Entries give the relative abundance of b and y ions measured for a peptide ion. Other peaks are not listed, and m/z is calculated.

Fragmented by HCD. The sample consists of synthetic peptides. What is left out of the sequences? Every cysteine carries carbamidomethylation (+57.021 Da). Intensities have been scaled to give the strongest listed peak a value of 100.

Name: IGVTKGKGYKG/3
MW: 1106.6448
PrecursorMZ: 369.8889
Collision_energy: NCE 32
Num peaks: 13
171.113 12 b2
204.134 46 y2
367.198 8 y3
369.219 23 y7++
371.235 3 b8++
419.743 67 y8++
424.219 26 y4
469.277 15 y9++
497.788 80 y10++
552.314 15 y5
609.336 100 y6
737.430 46 y7
838.478 55 y8

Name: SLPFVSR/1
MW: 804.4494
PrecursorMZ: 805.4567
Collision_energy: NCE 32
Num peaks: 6
175.119 100 y1
262.151 40 y2
298.176 45 b3
445.245 28 b4
544.313 28 b5
605.341 57 y5

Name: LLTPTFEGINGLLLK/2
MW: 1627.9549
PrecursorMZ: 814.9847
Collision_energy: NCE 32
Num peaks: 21
147.113 16 y1
227.175 100 b2
260.197 20 y2
328.223 29 b3
373.281 16 y3
486.365 4 y4
543.386 14 y5
552.327 3 y10++
602.850 2 y11++
651.377 96 y12++
657.429 30 y6
701.901 34 y13++
770.513 9 y7
827.535 60 y8
956.578 47 y9
1103.646 55 y10
1143.604 3 b11
1204.694 36 y11
1256.688 1 b12
1301.746 77 y12
1402.794 14 y13

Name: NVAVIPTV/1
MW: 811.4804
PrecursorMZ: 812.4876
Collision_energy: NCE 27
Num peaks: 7
214.119 13 b2
219.134 2 y2
285.156 41 b3
316.187 30 y3
384.224 100 b4
429.271 13 y4
497.308 20 b5

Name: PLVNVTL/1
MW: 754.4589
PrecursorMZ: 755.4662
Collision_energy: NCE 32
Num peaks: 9
211.144 82 b2
233.150 11 y2
310.213 43 b3
332.218 2 y3
424.255 100 b4
446.261 4 y4
523.324 49 b5
545.329 2 y5
624.372 10 b6

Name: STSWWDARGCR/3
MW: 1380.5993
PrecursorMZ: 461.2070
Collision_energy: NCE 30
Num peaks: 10
175.119 3 y1
189.087 9 b2
310.158 53 y5++
367.672 7 y6++
392.171 3 y3
460.711 32 y7++
553.751 31 y8++
597.267 100 y9++
619.309 1 y5
647.791 7 y10++